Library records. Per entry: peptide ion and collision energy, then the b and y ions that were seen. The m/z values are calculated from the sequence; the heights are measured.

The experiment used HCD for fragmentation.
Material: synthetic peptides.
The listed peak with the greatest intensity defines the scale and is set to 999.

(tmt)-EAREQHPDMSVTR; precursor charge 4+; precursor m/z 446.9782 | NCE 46
175.119 <999> (y1)
276.167 <330> (y2)
293.679 <529> (b3²⁺)
358.200 <500> (b4²⁺)
359.213 <490> (b1)
375.235 <260> (y3)
398.202 <170> (b8³⁺)
422.230 <699> (b5²⁺)
430.250 <270> (b2)
462.267 <649> (y4)
490.759 <340> (b6²⁺)
593.308 <939> (y5)
708.334 <719> (y6)
715.394 <190> (b4)
805.387 <120> (y7)
843.452 <140> (b5)

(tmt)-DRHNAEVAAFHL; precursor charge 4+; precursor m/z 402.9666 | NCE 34
132.102 <20> (y1)
251.153 <70> (b2²⁺)
251.472 <50> (b4³⁺)
269.161 <330> (y2)
275.151 <40> (b5³⁺)
318.165 <50> (b6³⁺)
319.682 <80> (b3²⁺)
345.197 <40> (b1)
376.704 <270> (b4²⁺)
412.222 <250> (b5²⁺)
416.229 <100> (y3)
476.744 <999> (b6²⁺)
487.266 <100> (y4)
501.298 <30> (b2)
526.278 <130> (b7²⁺)
558.303 <100> (y5)
561.796 <30> (b8²⁺)
952.480 <20> (b6)

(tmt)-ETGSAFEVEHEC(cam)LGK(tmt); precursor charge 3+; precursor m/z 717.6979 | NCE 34
359.213 <120> (b1)
376.276 <410> (y1)
433.297 <749> (y2)
460.260 <30> (b2)
486.760 <669> (y6²⁺)
517.282 <30> (b3)
546.381 <440> (y3)
551.282 <90> (y7²⁺)
600.816 <110> (y8²⁺)
604.314 <120> (b4)
658.820 <470> (b10²⁺)
675.351 <420> (b5)
706.412 <999> (y4)
723.341 <549> (b11²⁺)
803.356 <210> (b12²⁺)
822.419 <280> (b6)
835.455 <719> (y5)
846.417 <110> (y13²⁺)
859.898 <90> (b13²⁺)
888.409 <40> (b14²⁺)
951.462 <629> (b7)
972.513 <300> (y6)
1050.531 <340> (b8)
1101.556 <140> (y7)
1179.573 <609> (b9)
1200.624 <30> (y8)

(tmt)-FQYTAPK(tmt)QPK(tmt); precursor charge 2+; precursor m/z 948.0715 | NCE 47
376.276 <330> (y1)
377.239 <919> (b1)
473.328 <999> (y2)
505.297 <989> (b2)
528.352 <40> (y5²⁺)
601.387 <60> (y3)
668.361 <430> (b3)
769.408 <360> (b4)
840.445 <140> (b5)
1055.698 <80> (y5)

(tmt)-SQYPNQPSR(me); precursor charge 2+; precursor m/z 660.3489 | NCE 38
189.135 <480> (y1)
276.167 <20> (y2)
317.202 <360> (b1)
373.219 <180> (y3)
445.261 <689> (b2)
501.278 <60> (y4)
608.324 <999> (b3)
615.321 <50> (y5)
705.377 <20> (b4)
712.374 <569> (y6)
819.420 <270> (b5)
875.437 <180> (y7)
947.478 <400> (b6)
1003.496 <110> (y8)
1131.563 <70> (b8)

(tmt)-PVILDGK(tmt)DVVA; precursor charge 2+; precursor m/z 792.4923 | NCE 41
426.291 <999> (b2)
539.375 <679> (b3)
591.387 <120> (b7²⁺)
629.384 <120> (y10²⁺)
648.900 <839> (b8²⁺)
652.460 <230> (b4)
698.434 <150> (b9²⁺)
767.486 <749> (b5)
817.498 <639> (y6)
932.525 <150> (y7)
1045.609 <250> (y8)
1158.693 <190> (y9)

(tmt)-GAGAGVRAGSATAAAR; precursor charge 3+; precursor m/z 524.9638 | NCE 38
175.119 <999> (y1)
246.156 <43> (y2)
287.192 <65> (b1)
317.193 <87> (y3)
358.229 <65> (b2)
388.230 <130> (y4)
399.743 <195> (b7²⁺)
415.250 <174> (b3)
463.772 <22> (b9²⁺)
486.287 <261> (b4)
489.278 <217> (y5)
507.288 <109> (b10²⁺)
542.807 <152> (b11²⁺)
543.309 <934> (b5)
544.302 <217> (y12²⁺)
560.315 <174> (y6)
593.331 <478> (b12²⁺)
608.331 <87> (y14²⁺)
628.849 <782> (b13²⁺)
642.377 <239> (b6)
643.850 <65> (y15²⁺)
647.347 <152> (y7)
664.368 <521> (b14²⁺)
699.886 <304> (b15²⁺)
704.369 <521> (y8)
775.406 <586> (y9)
1013.569 <87> (b10)
1215.655 <43> (y14)

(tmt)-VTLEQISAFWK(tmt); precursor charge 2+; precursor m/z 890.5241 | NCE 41
329.239 <999> (b1)
376.276 <909> (y1)
430.286 <949> (b2)
543.370 <480> (b3)
562.355 <739> (y2)
672.413 <849> (b4)
709.423 <380> (y3)
780.461 <220> (y4)
800.472 <809> (b5)
867.493 <360> (y5)
913.556 <250> (b6)
980.577 <130> (y6)
1000.588 <220> (b7)
1071.625 <100> (b8)
1108.635 <60> (y7)
1218.693 <60> (b9)
1237.678 <50> (y8)
1350.762 <30> (y9)
1451.810 <40> (y10)

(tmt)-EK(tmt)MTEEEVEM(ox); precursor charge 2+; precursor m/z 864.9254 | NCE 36
166.053 <130> (y1)
295.096 <40> (y2)
359.213 <40> (b1)
394.164 <10> (y3)
539.304 <150> (b5²⁺)
603.826 <340> (b6²⁺)
668.347 <999> (b7²⁺)
716.471 <20> (b2)
717.881 <280> (b8²⁺)
782.402 <170> (b9²⁺)
847.511 <20> (b3)
948.559 <10> (b4)
1077.601 <30> (b5)
1206.644 <30> (b6)
1335.687 <50> (b7)